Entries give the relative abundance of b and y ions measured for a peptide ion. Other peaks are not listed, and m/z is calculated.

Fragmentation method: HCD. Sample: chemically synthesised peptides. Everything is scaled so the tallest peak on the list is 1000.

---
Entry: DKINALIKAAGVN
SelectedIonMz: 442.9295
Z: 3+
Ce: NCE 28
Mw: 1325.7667
mz: [133.0608, 244.1292, 328.1923, 357.2133, 471.2562, 542.2933, 548.3297, 559.3198, 597.8639, 655.3774, 672.4039, 768.4614]
intensity: [1000, 32, 57, 23, 22, 131, 37, 33, 48, 113, 46, 105]
annotation: ["y1", "b2", "b6^2", "b3", "b4", "b5", "b11^2", "y6", "b12^2", "b6", "y7", "b7"]

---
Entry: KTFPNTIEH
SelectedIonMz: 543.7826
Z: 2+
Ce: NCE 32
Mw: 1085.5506
mz: [156.0768, 230.1499, 285.1194, 355.6770, 377.2183, 429.2112, 499.2511, 613.2940, 689.3617, 710.3468, 802.4457, 857.4152, 931.4883, 958.4629]
intensity: [877, 115, 286, 154, 115, 85, 84, 118, 66, 1000, 85, 495, 234, 364]
annotation: ["y1", "b2", "y2", "y6^2", "b3", "y7^2", "y4", "y5", "b6", "y6", "b7", "y7", "b8", "y8"]

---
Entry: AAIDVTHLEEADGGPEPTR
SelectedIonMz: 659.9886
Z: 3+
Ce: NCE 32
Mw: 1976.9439
mz: [143.0815, 175.1190, 256.1656, 300.1610, 328.6718, 357.1825, 371.1925, 373.2194, 502.2620, 599.3148, 656.3362, 704.3286, 708.3675, 713.3577, 754.8524, 804.3867, 821.4516, 828.3846, 861.9001, 899.4218, 918.4421, 950.4942, 953.9607, 1028.4644, 1079.5367, 1150.5739, 1157.5070, 1270.5909, 1379.6438, 1407.6499]
intensity: [422, 187, 124, 666, 118, 115, 138, 1000, 175, 848, 338, 370, 59, 903, 185, 163, 86, 488, 702, 224, 420, 138, 68, 215, 197, 60, 368, 241, 99, 75]
annotation: ["b2", "y1", "b3", "y5^2", "y6^2", "y7^2", "b4", "y3", "y4", "y5", "y6", "y13^2", "b7", "y7", "y14^2", "y15^2", "b8", "y8", "y16^2", "y9", "y17^2", "b9", "y18^2", "y10", "b10", "b11", "y11", "y12", "b14", "y13"]